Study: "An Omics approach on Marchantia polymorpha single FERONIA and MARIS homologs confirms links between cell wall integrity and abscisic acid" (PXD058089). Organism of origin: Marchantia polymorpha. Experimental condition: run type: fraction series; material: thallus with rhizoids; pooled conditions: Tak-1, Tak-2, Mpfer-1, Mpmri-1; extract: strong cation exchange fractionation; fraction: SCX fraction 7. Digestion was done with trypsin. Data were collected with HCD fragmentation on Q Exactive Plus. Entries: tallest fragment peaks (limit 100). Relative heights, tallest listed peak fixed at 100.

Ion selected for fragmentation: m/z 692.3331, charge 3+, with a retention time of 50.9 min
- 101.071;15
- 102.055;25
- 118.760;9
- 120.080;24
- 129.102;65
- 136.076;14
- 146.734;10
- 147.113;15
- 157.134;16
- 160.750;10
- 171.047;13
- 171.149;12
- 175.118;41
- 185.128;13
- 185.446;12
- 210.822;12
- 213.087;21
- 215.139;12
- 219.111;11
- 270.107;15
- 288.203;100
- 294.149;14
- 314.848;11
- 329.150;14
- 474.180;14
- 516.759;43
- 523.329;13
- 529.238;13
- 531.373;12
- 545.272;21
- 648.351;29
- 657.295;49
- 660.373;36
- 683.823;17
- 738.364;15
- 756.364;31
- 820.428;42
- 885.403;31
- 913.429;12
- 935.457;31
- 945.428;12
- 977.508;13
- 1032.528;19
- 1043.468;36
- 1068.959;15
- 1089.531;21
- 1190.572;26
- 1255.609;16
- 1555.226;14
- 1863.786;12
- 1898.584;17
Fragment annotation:
y1	175.118
y2	288.203
y7	820.428
y8	935.457
y9	1032.528
y9++	516.759
y10	1089.531
y10++	545.272
y11	1190.572
b4	529.238
b5	657.295
b5++	329.150
b6	756.364
b7	885.403
b9	1043.468
b6-H2O	738.364
internal PD	213.087
internal TL	215.139
internal GPD	270.107
Q immonium	101.071
E immonium	102.055
First choice: RENEQVETGPDC(cam)GTLTIR
Conf.: secure, 99%
Elemental formula: C83H139N27O33S
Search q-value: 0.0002
Source protein: C2 domain-containing protein (AXG93_4332s1260, A0A176W2E8)
Protein's organism: Marchantia polymorpha
Precursor neutral mass: 2073.977 Da
Residues the ladder does not order: R1-E4, C12-T16